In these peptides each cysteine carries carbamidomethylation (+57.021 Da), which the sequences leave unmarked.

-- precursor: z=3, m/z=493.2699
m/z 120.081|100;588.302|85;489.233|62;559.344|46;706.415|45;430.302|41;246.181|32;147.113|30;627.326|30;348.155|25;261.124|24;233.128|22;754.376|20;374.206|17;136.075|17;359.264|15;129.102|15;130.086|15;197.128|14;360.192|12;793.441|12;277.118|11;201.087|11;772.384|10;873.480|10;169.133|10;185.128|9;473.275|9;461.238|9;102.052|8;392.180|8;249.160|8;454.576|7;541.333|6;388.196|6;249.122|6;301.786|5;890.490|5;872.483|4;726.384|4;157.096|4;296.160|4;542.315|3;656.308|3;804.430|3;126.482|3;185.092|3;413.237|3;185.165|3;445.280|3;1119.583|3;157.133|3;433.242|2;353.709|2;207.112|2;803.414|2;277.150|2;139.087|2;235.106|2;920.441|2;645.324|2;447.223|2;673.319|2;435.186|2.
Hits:
1) VPYLDPSFEALVK [99%]
Formula: C71H108N14O20; Calculated mass: 1476.7864 Da; Precursor error: +1.0 ppm; Bonds covered: 11 of 12; Protein match: BAR domain-containing protein (SMACR_03144, A0A8S9A0L1); Residues: 196-208; Taxon: Sordaria macrospora; Neutral mass: 1476.788 Da
Ions assigned: imm(F) = 120.08, b5 = 588.30, PYLD internal = 489.23, y5 = 559.34, y6 = 706.42, y4 = 430.30, y2 = 246.18, y1 = 147.11, FEA internal = 348.16, PY internal = 261.12, PY-CO internal = 233.13, b7-H2O = 754.38, PYL internal = 374.21, imm(Y) = 136.08, y3 = 359.26, y1-H2O = 129.10, y1-NH3 = 130.09, b2 = 197.13, b3 = 360.19, y7 = 793.44, FE internal = 277.12, EA internal = 201.09, b7 = 772.38, y8-NH3 = 873.48, a2 = 169.13, AL internal = 185.13, b4 = 473.28, FEAL internal = 461.24, YLD internal = 392.18, y5-H2O = 541.33, FE-CO internal = 249.12, y8 = 890.49, y8-H2O = 872.48, PS-CO internal = 157.10, y5-NH3 = 542.32, PS internal = 185.09, EALV internal = 413.24, a4 = 445.28, AL-CO internal = 157.13, y6²⁺ = 353.71, SF-CO internal = 207.11, SF internal = 235.11, PSFEAL internal = 645.32, PYLDPS internal = 673.32, SFEA internal = 435.19

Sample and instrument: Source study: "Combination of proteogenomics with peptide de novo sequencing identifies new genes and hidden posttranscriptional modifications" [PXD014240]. Sample origin: Sordaria macrospora. Conditions of this sample: strain: R19027 (wild type); genotype: wild type; genome: PRJNA391581; material: mycelium; time: 7 days; medium: BMM liquid medium; method: trypsin digestion, pH 8. Peptides were produced with trypsin as the protease.